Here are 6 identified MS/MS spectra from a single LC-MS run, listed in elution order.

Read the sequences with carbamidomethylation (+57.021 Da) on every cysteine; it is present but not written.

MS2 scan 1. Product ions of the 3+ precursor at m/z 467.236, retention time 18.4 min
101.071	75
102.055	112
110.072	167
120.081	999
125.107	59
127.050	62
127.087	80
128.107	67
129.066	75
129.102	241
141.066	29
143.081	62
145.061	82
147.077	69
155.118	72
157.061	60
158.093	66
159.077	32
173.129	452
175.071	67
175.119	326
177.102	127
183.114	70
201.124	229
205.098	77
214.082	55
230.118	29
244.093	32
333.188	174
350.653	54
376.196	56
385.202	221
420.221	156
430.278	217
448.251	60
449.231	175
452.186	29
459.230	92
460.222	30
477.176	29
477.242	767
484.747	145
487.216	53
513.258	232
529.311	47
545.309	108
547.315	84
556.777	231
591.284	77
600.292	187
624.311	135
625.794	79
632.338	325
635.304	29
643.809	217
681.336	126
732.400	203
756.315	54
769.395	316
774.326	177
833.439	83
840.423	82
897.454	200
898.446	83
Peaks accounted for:
m/z 101.071: int. GA-CO
m/z 110.072: immonium H
m/z 127.050: int. SG-H2O
m/z 129.066: int. GA
m/z 143.081: int. AA
m/z 145.061: int. SG
m/z 147.077: int. SS-CO
m/z 157.061: int. SS-H2O
m/z 158.093: y1-NH3
m/z 173.129: a2
m/z 175.071: int. SS
m/z 175.119: y1
m/z 183.114: b2-H2O
m/z 201.124: b2
m/z 376.196: y7-H2O++
m/z 385.202: y7++
m/z 430.278: y4
m/z 449.231: y9++
m/z 484.747: y10++
m/z 513.258: y11++
m/z 545.309: y5
m/z 556.777: y12++
m/z 591.284: y13-H2O++
m/z 600.292: y13++
m/z 632.338: y6
m/z 643.809: y14++
m/z 769.395: y7
m/z 840.423: y8
m/z 897.454: y9
Call: LSSSGAGAHSDAAIR (confident)

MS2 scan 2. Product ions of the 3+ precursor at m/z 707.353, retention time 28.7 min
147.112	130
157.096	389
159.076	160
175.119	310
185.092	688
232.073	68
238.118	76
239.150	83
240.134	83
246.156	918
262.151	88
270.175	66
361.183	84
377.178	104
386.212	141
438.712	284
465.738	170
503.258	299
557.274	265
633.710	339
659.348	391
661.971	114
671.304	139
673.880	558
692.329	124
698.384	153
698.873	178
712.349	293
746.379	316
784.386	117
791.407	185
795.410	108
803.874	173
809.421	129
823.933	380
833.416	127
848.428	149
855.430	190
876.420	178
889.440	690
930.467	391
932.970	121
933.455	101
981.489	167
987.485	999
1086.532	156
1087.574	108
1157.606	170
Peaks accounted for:
m/z 157.096: int. VG
m/z 159.076: b2
m/z 175.119: y1
m/z 185.092: int. SP
m/z 238.118: b3-H2O
m/z 246.156: y2
m/z 361.183: y3
m/z 465.738: y10++
m/z 503.258: y5
m/z 659.348: y7
m/z 712.349: y15++
m/z 746.379: y8
m/z 833.416: y9
m/z 889.440: y19++
m/z 930.467: y10
m/z 932.970: y20++
m/z 981.489: y21++
m/z 987.485: y11
Call: ASPSPASVHEAVGPSSGVAADAR (confident)

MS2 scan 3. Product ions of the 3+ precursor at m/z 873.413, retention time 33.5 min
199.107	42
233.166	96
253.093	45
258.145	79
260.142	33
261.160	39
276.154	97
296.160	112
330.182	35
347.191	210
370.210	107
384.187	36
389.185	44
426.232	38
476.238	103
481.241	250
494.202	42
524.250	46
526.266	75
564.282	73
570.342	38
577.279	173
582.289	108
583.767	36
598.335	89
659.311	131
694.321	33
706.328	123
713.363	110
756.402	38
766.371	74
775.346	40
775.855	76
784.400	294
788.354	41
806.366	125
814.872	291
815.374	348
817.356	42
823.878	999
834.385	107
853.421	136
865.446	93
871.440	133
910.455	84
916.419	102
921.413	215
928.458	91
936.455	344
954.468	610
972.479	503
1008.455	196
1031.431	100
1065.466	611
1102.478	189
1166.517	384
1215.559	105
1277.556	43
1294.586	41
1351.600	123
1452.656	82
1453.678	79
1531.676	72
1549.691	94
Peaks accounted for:
m/z 199.107: int. TP
m/z 233.166: a2
m/z 253.093: int. HD
m/z 258.145: y2-H2O
m/z 261.160: b2
m/z 276.154: y2
m/z 296.160: int. TPP
m/z 330.182: b3-H2O
m/z 347.191: y3
m/z 384.187: int. PTGQ
m/z 476.238: y4
m/z 481.241: int. PPTGQ
m/z 526.266: b10-H2O++
m/z 570.342: a5
m/z 577.279: y5
m/z 582.289: int. PPTGQT
m/z 583.767: y11++
m/z 598.335: b5
m/z 706.328: y6
m/z 713.363: b6
m/z 756.402: a7
m/z 775.346: y15++
m/z 784.400: b7
m/z 814.872: y16-H2O++
m/z 815.374: y16-NH3++
m/z 817.356: y7-NH3
m/z 823.878: y16++
m/z 834.385: y7
m/z 853.421: b8-H2O
m/z 871.440: b8
m/z 921.413: y8
m/z 954.468: b9-H2O
m/z 972.479: b9
m/z 1008.455: y9
m/z 1065.466: y10
m/z 1166.517: y11
m/z 1277.556: y12-NH3
m/z 1294.586: y12
m/z 1351.600: y13
m/z 1452.656: y14
m/z 1531.676: y15-H2O
m/z 1549.691: y15
Call: FLSLHDASTPPTGQTGSSQETEAEK (confident)

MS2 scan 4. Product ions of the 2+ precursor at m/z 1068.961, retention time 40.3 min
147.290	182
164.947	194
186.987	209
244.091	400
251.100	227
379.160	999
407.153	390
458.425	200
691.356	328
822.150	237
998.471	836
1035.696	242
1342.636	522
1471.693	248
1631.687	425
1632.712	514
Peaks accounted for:
m/z 244.091: b3
m/z 379.160: a4
m/z 407.153: b4
m/z 691.356: y7
m/z 998.471: y9
m/z 1342.636: y13
m/z 1471.693: y14
m/z 1631.687: y15
Call: GADYVCESTGVFCTTEAAAK (fairly confident)

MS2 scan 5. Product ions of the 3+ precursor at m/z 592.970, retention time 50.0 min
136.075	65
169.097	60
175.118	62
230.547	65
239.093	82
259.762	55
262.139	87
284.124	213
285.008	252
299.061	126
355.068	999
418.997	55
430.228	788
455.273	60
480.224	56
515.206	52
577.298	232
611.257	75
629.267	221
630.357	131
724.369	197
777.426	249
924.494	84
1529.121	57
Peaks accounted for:
m/z 136.075: immonium Y
m/z 262.139: y2
m/z 284.124: int. PAD
m/z 430.228: y4
m/z 577.298: y5
m/z 611.257: b5-H2O
m/z 629.267: b5
m/z 724.369: y6
Call: EAQHYPTLLFFPADK (fairly confident)

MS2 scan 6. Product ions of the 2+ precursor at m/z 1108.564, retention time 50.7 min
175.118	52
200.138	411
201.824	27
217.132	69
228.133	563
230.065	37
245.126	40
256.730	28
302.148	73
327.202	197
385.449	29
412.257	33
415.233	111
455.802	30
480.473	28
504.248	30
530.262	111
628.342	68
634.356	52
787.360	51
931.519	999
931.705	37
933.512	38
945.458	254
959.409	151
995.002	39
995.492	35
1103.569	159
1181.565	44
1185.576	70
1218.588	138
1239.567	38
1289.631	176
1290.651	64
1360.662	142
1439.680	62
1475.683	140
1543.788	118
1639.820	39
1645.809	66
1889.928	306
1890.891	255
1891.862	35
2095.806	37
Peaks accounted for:
m/z 175.118: y1
m/z 200.138: a2
m/z 217.132: int. PF-CO
m/z 228.133: b2
m/z 245.126: int. PF
m/z 302.148: int. PFG
m/z 327.202: b3
m/z 415.233: int. PFGL
m/z 530.262: int. PFGLD
m/z 628.342: b6
m/z 634.356: y6
m/z 931.519: y9
m/z 945.458: y19++
m/z 995.002: y20++
m/z 1103.569: y11
m/z 1218.588: y12
m/z 1289.631: y13
m/z 1360.662: y14
m/z 1475.683: y15
m/z 1645.809: y17
m/z 1889.928: y19
Call: NIVPFGLDAADGDPSLSATTVR (confident)

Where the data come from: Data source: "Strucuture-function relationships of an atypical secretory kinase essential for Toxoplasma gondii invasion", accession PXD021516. This sample is of Toxoplasma gondii GT1 origin. For digestion, trypsin was used. The spectra were recorded on Q Exactive Plus.